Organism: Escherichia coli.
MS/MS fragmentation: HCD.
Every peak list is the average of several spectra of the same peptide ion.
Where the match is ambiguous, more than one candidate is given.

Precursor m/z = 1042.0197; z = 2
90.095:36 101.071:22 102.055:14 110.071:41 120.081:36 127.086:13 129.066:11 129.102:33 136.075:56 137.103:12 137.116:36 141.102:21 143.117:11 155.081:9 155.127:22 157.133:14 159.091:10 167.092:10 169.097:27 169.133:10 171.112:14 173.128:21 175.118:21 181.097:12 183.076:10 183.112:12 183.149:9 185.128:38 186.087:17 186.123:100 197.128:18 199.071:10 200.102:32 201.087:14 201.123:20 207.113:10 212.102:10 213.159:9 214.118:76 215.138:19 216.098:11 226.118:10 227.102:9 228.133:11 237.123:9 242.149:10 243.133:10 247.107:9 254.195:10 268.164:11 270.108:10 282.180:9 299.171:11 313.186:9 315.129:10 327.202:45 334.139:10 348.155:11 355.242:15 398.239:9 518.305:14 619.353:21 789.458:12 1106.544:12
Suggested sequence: NVLAESYTVSDDGLTYTVK[Label:13C(6)15N(2)] (prob. 0.65) / NVLAESYTVSDDGITYTVK[Label:13C(6)15N(2)] (prob. 0.30)
Peak assignments (top candidate):
90.095 36 unassigned
101.071 22 unassigned
102.055 14 immonium E
110.071 41 unassigned
120.081 36 unassigned
127.086 13 unassigned
129.066 11 unassigned
129.102 33 unassigned
136.075 56 immonium Y
137.103 12 unassigned
137.116 36 y1-H2O
141.102 21 unassigned
143.117 11 unassigned
155.081 9 unassigned
155.127 22 y1
157.133 14 unassigned
159.091 10 unassigned
167.092 10 unassigned
169.097 27 unassigned
169.133 10 unassigned
171.112 14 unassigned
173.128 21 unassigned
175.118 21 unassigned
181.097 12 unassigned
183.076 10 unassigned
183.112 12 unassigned
183.149 9 unassigned
185.128 38 unassigned
186.087 17 unassigned
186.123 100 a2
197.128 18 unassigned
199.071 10 unassigned
200.102 32 unassigned
201.087 14 unassigned
201.123 20 unassigned
207.113 10 unassigned
212.102 10 unassigned
213.159 9 unassigned
214.118 76 b2
215.138 19 unassigned
216.098 11 unassigned
226.118 10 unassigned
227.102 9 unassigned
228.133 11 unassigned
237.123 9 unassigned
242.149 10 unassigned
243.133 10 unassigned
247.107 9 unassigned
254.195 10 y2
268.164 11 unassigned
270.108 10 unassigned
282.180 9 unassigned
299.171 11 unassigned
313.186 9 unassigned
315.129 10 unassigned
327.202 45 b3
334.139 10 unassigned
348.155 11 unassigned
355.242 15 y3
398.239 9 b4
518.305 14 y4
619.353 21 y5
789.458 12 y7
1106.544 12 y10